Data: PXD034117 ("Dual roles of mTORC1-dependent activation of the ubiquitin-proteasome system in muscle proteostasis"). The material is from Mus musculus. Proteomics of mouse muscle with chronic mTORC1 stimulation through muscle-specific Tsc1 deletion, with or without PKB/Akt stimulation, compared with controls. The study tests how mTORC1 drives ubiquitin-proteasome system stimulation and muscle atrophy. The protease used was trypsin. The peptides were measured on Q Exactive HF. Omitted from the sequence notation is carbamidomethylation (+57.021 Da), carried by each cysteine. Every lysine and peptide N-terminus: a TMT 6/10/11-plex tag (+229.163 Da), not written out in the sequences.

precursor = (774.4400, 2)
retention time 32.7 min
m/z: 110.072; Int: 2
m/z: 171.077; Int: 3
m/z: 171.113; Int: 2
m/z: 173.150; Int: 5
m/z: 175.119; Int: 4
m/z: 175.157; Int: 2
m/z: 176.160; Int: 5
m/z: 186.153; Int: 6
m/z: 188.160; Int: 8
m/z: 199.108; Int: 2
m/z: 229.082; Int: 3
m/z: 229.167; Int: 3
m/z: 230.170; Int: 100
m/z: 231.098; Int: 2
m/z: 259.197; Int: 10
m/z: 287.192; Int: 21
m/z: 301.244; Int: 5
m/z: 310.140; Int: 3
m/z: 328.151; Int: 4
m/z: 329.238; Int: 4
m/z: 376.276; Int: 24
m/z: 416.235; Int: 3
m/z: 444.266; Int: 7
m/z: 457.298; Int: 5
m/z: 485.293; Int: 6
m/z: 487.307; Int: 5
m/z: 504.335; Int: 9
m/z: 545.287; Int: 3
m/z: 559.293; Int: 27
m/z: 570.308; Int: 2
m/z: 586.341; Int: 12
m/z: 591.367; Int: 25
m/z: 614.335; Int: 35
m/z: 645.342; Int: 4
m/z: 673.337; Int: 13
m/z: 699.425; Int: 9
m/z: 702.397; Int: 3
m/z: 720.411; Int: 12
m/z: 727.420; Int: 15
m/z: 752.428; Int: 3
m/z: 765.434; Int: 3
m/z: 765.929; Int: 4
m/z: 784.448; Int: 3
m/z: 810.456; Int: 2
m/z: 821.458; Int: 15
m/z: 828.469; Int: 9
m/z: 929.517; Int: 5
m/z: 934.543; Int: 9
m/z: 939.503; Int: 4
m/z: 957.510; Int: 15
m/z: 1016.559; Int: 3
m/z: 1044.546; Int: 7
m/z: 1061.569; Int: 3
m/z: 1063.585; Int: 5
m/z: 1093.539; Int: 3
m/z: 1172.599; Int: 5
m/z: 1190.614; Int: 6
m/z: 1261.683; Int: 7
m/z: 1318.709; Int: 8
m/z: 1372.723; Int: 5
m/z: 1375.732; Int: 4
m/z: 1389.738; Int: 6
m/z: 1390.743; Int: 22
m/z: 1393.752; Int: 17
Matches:
- GPTELTESQK: firm
Modified residues: only the fixed ones
Error: +3.0 ppm
Matched intensity: 67%
Bond coverage: 8 of 9
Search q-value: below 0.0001
Protein match: Titin (Ttn, A2ASS6)
Residues: 9757-9766
Species: Mus musculus
Observed mass: 1546.865 Da
Stretches of unproven order: P2-T3
Assignments: 376.276 is y1 | 504.335 is y2 | 591.367 is y3 | 720.411 is y4 | 821.458 is y5 | 934.543 is y6 | 1063.585 is y7 | 1261.683 is y9 | 287.192 is b1 | 485.293 is b3 | 614.335 is b4 | 727.420 is b5 | 828.469 is b6 | 957.510 is b7 | 1044.546 is b8 | 1172.599 is b9 | 487.307 is y2-NH3 | 702.397 is y4-H2O | 810.456 is b6-H2O | 939.503 is b7-H2O | 259.197 is a1 | 457.298 is a3 | 586.341 is a4 | 699.425 is a5 | 929.517 is a7 | 765.434 is precursor-H2O(2+) | 765.929 is precursor-NH3(2+) | 171.113 is PT-CO internal | 199.108 is PT internal | 231.098 is TE internal | 310.140 is PTE-H2O internal | 328.151 is PTE internal | 230.170 is cleaved tag